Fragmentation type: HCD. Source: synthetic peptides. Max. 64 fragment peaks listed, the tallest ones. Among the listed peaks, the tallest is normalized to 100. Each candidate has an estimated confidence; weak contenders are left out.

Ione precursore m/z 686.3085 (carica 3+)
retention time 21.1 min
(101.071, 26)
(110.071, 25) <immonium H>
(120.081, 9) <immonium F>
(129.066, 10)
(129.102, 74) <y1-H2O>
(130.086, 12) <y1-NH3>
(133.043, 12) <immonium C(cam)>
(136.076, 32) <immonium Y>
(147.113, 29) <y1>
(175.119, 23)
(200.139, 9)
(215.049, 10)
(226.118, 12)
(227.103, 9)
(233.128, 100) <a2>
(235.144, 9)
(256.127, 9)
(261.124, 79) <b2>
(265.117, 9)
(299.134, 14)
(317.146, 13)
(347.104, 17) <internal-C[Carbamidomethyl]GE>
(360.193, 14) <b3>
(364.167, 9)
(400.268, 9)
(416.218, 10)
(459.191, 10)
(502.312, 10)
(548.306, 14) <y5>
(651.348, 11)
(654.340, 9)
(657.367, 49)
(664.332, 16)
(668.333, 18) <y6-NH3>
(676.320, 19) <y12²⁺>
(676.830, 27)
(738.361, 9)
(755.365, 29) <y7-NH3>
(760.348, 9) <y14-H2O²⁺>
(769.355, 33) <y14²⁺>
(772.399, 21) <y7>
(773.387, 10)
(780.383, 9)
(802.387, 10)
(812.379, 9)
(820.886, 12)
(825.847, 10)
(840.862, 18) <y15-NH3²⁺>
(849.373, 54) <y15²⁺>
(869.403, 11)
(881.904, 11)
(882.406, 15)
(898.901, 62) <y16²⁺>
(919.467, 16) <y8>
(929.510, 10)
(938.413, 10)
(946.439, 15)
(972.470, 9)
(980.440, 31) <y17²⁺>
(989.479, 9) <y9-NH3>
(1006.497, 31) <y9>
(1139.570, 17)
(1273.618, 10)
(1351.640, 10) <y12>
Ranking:
1) PYVC[Carbamidomethyl]GEC[Carbamidomethyl]GKSFSHSSNLK: 90%
Share of listed intensity explained: 61%; Bonds covered: 10 of 17; Measured neutral mass: 2055.904 Da